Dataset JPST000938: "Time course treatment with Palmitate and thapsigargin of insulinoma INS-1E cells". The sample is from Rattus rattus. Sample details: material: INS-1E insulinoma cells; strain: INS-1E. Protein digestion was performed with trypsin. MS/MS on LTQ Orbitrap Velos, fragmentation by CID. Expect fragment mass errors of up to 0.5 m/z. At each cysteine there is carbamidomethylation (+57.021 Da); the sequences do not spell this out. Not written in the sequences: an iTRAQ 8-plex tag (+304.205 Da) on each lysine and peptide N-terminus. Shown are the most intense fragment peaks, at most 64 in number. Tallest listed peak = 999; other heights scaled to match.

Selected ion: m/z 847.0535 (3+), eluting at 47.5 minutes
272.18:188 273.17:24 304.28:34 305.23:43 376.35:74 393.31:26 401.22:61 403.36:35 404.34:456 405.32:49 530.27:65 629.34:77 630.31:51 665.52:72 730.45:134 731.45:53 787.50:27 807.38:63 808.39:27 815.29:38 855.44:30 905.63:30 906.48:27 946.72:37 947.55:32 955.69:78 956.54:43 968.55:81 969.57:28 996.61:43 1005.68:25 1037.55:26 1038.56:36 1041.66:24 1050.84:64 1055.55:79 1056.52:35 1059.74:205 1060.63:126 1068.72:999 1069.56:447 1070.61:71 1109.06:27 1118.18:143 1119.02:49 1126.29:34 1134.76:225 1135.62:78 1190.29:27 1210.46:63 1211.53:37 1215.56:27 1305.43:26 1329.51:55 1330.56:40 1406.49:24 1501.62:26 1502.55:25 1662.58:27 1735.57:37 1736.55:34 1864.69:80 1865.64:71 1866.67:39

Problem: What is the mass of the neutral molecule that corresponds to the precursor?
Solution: 2538.139 Da; that is (m/z − 1.00728) times 3.

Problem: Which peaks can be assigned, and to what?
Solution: 272.18 (y2 +PR), 401.22 (y3 +E), 530.27 (y4 +E), 629.34 (y5 +V), 730.45 (y6 +T), 968.55 (y8 +HT), 1055.55 (y9 +S), 1215.56 (y10 +C), 1329.51 (y11 +N), 665.52 (y11++), 1501.62 (y13 +GD), 1068.72 (y18++), 404.34 (b1 +V), 731.45 (b4 +PET), 1038.56 (b6 +FC), 1210.46 (b8 +GD), 905.63 (b13++), 1005.68 (b15++ +TV), 1134.76 (b17++ +EE), 1037.55 (y9-H2O), 1059.74 (y18-H2O++), 996.61 (b15-H2O++), 376.35 (a1), 405.32 (b1 isotope), 969.57 (y8 isotope), 1056.52 (y9 isotope), 1211.53 (b8 isotope), 1330.56 (y11 isotope), 1502.55 (y13 isotope)

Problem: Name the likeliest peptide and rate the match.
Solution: VPETFCGDNCSHTTVEEPR
Chance of being right: 99%

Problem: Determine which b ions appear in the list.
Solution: b1, b4, b6, b8, b13, b15 and b17.